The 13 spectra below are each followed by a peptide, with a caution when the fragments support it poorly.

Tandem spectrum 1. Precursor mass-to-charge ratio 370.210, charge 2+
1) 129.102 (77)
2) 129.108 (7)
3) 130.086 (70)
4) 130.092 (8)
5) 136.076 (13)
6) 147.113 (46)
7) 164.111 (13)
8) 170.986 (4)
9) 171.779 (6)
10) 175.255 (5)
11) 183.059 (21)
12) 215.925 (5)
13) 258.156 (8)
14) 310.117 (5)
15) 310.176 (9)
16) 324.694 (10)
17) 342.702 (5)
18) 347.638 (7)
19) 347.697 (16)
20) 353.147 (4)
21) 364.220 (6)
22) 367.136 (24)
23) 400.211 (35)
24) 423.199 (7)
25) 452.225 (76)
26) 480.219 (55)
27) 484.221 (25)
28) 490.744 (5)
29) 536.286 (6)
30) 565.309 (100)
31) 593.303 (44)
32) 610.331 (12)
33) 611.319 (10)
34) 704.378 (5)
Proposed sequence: none found

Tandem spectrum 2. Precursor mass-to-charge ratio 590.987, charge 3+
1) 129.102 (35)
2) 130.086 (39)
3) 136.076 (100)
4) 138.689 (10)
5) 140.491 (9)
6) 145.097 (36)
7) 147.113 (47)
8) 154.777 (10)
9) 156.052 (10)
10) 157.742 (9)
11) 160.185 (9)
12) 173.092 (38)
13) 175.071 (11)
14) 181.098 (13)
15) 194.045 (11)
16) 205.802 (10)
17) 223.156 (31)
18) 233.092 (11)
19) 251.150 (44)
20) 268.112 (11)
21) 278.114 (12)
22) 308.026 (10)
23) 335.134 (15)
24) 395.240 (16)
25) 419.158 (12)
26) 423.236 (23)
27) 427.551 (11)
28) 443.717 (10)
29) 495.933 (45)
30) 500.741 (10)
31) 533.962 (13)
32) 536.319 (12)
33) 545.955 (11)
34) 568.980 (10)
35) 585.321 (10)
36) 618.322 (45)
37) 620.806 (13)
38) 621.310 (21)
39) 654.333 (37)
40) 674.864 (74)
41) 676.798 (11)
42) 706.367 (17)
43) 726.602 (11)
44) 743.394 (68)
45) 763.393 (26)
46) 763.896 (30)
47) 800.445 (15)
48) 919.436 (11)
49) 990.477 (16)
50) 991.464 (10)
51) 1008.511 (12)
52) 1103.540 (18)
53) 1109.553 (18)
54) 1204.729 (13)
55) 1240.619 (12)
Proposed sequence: TALHIAAERGYVENVK (very likely)
Peak labels: 147.113 is y1; 618.322 is y11^2+; 674.864 is y12^2+; 743.394 is y13^2+; 495.933 is y13^3+; 173.092 is b2; 423.236 is b4; 536.319 is b5; 706.367 is b13^2+; 763.393 is b14^2+; 129.102 is y1-H2O; 130.086 is y1-NH3; 145.097 is a2; 395.240 is a4; 223.156 is int LH-CO; 251.150 is int LH; 136.076 is imm(Y); 763.896 is b14^2+ iso1

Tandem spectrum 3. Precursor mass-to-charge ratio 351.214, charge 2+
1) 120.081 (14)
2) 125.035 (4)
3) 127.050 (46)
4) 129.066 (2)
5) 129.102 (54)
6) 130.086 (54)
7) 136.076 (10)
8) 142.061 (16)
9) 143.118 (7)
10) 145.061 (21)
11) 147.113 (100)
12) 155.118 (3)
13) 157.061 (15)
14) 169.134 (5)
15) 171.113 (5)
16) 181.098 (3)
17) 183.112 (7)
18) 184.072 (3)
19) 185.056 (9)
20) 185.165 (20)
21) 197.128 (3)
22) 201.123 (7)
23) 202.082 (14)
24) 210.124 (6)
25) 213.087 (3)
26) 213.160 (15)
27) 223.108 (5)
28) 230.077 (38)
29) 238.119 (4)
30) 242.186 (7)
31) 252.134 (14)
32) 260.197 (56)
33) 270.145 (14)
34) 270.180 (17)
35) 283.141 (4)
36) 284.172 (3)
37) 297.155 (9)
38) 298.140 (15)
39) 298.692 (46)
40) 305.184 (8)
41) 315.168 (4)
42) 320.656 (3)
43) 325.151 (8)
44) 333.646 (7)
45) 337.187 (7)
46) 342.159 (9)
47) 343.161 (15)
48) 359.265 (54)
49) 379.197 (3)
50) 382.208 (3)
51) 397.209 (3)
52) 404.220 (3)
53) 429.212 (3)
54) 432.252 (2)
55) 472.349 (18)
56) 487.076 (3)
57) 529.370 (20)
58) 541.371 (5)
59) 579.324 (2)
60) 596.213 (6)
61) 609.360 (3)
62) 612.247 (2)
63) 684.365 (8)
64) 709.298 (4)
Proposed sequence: unknown

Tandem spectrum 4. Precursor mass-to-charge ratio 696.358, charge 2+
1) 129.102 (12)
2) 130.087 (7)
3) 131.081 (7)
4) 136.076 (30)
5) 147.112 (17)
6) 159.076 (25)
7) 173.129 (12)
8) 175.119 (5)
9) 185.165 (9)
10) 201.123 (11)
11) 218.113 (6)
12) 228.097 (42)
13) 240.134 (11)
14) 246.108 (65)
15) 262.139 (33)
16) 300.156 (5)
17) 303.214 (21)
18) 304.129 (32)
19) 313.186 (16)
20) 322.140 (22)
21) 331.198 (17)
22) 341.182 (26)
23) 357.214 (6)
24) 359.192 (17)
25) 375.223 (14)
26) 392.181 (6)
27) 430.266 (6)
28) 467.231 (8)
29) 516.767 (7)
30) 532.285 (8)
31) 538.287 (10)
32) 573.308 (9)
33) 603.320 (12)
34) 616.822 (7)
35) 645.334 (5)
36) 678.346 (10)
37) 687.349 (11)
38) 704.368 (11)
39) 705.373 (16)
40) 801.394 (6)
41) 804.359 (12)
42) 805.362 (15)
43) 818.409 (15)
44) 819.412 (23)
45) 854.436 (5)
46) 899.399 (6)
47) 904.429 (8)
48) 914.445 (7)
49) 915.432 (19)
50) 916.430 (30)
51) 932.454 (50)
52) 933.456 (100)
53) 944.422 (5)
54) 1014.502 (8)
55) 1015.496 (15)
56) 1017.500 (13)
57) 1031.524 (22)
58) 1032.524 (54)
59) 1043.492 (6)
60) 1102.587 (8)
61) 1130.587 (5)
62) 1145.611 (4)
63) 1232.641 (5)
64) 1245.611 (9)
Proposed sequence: not identified

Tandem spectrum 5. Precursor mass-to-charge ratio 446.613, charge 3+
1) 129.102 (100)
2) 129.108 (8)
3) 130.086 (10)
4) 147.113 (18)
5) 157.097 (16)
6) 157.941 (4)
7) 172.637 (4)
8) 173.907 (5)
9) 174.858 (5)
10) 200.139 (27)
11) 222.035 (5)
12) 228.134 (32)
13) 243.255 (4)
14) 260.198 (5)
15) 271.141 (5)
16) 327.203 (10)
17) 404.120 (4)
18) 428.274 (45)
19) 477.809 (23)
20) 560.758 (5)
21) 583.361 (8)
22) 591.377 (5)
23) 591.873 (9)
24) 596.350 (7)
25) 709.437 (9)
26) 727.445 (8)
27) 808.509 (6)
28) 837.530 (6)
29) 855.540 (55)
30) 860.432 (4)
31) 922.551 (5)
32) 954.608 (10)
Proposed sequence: GVNLVPLRASALK (very likely)
Peak labels: 147.113 is y1; 260.198 is y2; 855.540 is y8; 428.274 is y8^2+; 954.608 is y9; 477.809 is y9^2+; 591.377 is y11^2+; 157.097 is b2; 271.141 is b3; 130.086 is y1-NH3; 837.530 is y8-H2O; 129.102 is a2; 200.139 is int NL-CO; 228.134 is int NL; 327.203 is int VNL; 596.350 is int PLRASA

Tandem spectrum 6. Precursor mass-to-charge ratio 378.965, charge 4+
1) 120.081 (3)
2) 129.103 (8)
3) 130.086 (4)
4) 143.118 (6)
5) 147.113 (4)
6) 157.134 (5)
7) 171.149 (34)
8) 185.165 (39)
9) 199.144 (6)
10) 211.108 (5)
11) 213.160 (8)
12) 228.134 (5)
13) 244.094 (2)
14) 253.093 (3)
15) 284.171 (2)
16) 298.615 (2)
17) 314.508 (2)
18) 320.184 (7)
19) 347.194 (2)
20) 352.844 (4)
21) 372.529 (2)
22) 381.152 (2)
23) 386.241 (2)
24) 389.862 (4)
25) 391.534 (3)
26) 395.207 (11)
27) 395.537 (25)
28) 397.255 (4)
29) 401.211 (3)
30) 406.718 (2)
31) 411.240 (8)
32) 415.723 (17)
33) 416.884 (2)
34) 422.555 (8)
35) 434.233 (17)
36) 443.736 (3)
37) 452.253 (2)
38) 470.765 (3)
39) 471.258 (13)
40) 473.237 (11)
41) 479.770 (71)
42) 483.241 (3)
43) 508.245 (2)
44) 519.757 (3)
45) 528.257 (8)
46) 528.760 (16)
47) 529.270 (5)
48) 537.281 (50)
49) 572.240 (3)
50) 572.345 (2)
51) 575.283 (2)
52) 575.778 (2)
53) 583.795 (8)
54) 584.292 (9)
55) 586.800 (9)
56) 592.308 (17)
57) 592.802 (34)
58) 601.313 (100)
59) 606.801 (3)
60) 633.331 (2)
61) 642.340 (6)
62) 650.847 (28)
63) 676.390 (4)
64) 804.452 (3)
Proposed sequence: LVVQDHQSFRRK (very likely)
Peak labels: 147.113 is y1; 411.240 is y6^2+; 479.770 is y7^2+; 320.184 is y7^3+; 537.281 is y8^2+; 601.313 is y9^2+; 401.211 is y9^3+; 650.847 is y10^2+; 434.233 is y10^3+; 213.160 is b2; 129.103 is y1-H2O; 130.086 is y1-NH3; 676.390 is y5-NH3; 804.452 is y6-NH3; 470.765 is y7-H2O^2+; 471.258 is y7-NH3^2+; 592.308 is y9-H2O^2+; 592.802 is y9-NH3^2+; 642.340 is y10-NH3^2+; 185.165 is a2; 171.149 is int VV-CO; 199.144 is int VV; 228.134 is int VQ; 244.094 is int QD; 253.093 is int DH; 381.152 is int QDH; 120.081 is imm(F)

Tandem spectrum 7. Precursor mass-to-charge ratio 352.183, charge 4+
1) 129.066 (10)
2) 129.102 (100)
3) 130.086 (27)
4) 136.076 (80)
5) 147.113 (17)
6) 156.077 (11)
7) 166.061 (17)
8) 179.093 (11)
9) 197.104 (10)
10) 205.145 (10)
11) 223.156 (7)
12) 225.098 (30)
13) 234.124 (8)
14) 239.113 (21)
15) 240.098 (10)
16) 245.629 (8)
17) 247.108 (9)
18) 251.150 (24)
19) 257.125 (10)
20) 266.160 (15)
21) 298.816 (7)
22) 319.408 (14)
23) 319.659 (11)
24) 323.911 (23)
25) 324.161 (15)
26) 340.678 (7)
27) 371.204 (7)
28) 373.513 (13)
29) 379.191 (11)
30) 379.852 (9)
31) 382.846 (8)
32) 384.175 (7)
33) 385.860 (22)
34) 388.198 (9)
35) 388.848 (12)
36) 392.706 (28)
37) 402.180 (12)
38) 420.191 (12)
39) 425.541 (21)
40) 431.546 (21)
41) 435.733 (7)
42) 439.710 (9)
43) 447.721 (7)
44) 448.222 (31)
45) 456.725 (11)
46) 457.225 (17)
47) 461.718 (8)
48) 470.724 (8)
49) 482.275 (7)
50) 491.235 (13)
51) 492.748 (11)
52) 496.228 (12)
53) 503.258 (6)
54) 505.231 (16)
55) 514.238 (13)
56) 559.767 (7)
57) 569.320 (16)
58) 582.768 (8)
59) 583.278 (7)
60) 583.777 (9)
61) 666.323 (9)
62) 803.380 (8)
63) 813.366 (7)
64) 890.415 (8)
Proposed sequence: not identified

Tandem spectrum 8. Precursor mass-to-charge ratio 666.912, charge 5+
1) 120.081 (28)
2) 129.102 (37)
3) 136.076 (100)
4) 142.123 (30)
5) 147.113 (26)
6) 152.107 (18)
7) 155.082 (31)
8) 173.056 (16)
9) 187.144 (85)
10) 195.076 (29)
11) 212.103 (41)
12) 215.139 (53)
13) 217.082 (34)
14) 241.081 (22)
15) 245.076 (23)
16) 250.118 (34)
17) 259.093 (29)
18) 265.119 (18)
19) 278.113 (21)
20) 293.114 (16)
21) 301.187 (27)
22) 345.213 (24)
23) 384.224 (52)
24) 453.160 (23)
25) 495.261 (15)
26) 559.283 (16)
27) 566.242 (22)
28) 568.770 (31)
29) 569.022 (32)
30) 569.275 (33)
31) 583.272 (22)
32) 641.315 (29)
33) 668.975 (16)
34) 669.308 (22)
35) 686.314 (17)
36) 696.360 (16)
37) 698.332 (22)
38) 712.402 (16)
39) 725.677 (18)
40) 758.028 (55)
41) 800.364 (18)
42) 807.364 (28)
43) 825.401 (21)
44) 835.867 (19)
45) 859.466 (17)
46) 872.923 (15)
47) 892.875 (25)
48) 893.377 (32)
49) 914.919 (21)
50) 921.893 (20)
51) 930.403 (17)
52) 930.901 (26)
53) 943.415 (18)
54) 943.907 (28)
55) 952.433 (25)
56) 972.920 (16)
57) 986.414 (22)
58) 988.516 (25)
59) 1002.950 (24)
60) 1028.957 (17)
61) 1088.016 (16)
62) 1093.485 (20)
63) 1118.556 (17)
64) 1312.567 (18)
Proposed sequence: unknown

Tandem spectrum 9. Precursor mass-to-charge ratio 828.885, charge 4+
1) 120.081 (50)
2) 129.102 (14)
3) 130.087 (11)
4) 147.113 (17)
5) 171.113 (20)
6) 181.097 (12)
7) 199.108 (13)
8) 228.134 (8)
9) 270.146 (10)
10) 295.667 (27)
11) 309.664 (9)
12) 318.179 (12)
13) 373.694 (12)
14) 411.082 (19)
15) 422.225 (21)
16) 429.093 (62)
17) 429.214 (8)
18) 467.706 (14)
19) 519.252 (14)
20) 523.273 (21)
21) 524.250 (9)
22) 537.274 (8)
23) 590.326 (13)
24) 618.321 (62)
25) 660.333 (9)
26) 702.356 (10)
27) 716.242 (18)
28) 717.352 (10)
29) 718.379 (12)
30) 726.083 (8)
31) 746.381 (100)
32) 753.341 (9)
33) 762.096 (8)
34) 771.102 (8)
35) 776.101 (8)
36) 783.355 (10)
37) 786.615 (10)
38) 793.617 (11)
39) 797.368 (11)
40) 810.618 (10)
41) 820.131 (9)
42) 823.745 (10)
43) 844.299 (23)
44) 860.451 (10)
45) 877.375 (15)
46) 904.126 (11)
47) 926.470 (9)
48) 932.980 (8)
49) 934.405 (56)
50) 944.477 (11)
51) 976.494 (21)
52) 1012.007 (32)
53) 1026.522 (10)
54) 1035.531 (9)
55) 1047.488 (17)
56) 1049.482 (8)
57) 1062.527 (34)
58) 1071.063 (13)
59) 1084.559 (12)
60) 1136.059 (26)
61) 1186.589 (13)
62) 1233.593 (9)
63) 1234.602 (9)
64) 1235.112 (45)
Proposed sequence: unassigned

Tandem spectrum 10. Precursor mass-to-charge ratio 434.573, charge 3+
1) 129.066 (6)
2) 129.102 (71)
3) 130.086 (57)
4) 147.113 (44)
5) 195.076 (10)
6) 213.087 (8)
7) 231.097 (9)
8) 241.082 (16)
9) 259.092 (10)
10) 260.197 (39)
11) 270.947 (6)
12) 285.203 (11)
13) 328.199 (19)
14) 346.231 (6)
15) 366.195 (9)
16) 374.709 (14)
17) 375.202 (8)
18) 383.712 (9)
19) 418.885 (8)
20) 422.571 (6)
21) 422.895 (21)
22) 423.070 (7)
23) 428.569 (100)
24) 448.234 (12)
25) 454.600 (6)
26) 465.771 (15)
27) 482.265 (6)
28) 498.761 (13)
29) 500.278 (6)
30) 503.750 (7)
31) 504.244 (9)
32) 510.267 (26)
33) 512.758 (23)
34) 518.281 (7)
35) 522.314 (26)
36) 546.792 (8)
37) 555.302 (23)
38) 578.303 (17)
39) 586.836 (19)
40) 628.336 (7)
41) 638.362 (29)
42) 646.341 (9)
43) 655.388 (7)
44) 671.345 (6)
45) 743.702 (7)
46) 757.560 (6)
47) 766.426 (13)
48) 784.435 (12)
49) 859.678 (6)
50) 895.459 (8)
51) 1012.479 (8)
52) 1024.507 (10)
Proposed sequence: EEIRKQEELK (near certain)
Peak labels: 147.113 is y1; 260.197 is y2; 518.281 is y4; 646.341 is y5; 465.771 is y7^2+; 522.314 is y8^2+; 586.836 is y9^2+; 259.092 is b2; 784.435 is b6; 578.303 is b9^2+; 129.102 is y1-H2O; 130.086 is y1-NH3; 628.336 is y5-H2O; 241.082 is b2-H2O; 510.267 is b4-H2O; 638.362 is b5-H2O; 766.426 is b6-H2O; 383.712 is b6-H2O^2+; 895.459 is b7-H2O; 448.234 is b7-H2O^2+; 1024.507 is b8-H2O; 512.758 is b8-H2O^2+; 231.097 is a2; 428.569 is precursor-H2O^3+; 285.203 is int RK

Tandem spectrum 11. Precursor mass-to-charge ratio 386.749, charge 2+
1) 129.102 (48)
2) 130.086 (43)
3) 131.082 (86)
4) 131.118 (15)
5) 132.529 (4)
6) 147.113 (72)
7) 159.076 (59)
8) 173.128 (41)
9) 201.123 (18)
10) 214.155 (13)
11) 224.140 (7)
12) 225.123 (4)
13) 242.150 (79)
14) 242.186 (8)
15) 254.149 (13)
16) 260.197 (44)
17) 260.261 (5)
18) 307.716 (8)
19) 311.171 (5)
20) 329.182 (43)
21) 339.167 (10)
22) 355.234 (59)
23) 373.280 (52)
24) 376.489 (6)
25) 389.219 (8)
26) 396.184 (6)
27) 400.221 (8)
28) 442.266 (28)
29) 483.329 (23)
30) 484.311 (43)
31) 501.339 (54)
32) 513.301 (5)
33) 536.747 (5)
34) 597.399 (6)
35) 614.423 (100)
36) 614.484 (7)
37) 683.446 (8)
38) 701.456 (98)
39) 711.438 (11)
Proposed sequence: ASLQLLK (very likely)
Peak labels: 147.113 is y1; 260.197 is y2; 373.280 is y3; 501.339 is y4; 614.423 is y5; 307.716 is y5^2+; 701.456 is y6; 159.076 is b2; 400.221 is b4; 513.301 is b5; 129.102 is y1-H2O; 130.086 is y1-NH3; 242.186 is y2-H2O; 483.329 is y4-H2O; 484.311 is y4-NH3; 597.399 is y5-NH3; 683.446 is y6-H2O; 254.149 is b3-H2O; 131.082 is a2; 173.128 is int SL-CO; 201.123 is int SL; 214.155 is int LQ-CO; 242.150 is int LQ; 311.171 is int SLQ-H2O; 329.182 is int SLQ; 355.234 is int LQL; 442.266 is int SLQL

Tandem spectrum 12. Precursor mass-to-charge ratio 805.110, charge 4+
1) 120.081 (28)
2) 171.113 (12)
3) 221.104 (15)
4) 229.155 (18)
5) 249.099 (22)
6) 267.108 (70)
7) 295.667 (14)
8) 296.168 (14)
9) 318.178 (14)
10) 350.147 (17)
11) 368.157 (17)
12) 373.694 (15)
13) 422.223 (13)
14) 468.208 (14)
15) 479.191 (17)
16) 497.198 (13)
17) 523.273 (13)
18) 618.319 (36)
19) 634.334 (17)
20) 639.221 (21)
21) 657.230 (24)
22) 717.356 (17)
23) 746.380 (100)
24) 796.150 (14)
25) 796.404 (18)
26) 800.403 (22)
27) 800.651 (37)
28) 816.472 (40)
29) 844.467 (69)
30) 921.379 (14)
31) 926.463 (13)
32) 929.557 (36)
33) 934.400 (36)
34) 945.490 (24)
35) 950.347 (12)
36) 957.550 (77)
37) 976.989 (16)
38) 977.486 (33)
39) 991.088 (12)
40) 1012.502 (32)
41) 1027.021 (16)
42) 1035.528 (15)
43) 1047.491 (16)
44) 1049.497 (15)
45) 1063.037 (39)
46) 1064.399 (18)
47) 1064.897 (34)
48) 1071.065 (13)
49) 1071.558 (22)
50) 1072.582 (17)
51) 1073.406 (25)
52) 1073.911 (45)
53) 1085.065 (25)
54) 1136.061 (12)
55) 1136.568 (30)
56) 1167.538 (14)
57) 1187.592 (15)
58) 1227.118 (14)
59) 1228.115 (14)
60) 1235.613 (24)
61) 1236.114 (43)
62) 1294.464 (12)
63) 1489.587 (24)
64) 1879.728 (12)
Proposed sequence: EHTEC[Carbamidomethyl]PVSSC[Carbamidomethyl]TC[Carbamidomethyl]HC[Carbamidomethyl]ATLDPPDRPAPLLP (toss-up)
Peak labels: 229.155 is y2; 267.108 is b2; 368.157 is b3; 497.198 is b4; 657.230 is b5; 1073.406 is b18^2+; 957.550 is y9-H2O; 350.147 is b3-H2O; 479.191 is b4-H2O; 639.221 is b5-H2O; 950.347 is b16-H2O^2+; 1064.399 is b18-H2O^2+; 634.334 is int PPDRPA; 1064.897 is b18-H2O^2+ iso1; 1073.911 is b18^2+ iso1

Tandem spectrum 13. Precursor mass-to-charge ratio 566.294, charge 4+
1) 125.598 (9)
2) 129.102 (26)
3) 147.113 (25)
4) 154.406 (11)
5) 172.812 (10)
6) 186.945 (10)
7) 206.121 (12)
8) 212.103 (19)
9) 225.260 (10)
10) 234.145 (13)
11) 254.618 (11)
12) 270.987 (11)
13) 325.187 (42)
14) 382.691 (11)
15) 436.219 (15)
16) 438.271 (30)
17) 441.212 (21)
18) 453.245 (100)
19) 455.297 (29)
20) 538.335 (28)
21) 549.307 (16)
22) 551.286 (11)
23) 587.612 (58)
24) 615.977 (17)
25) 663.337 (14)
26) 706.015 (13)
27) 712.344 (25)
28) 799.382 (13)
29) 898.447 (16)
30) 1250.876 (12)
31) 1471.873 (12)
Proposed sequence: unknown

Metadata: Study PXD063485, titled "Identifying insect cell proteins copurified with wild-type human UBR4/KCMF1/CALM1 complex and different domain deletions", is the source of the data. Biological source: Trichoplusia ni. Protease: trypsin. The spectra come from Orbitrap Exploris 480, and fragmentation was by HCD.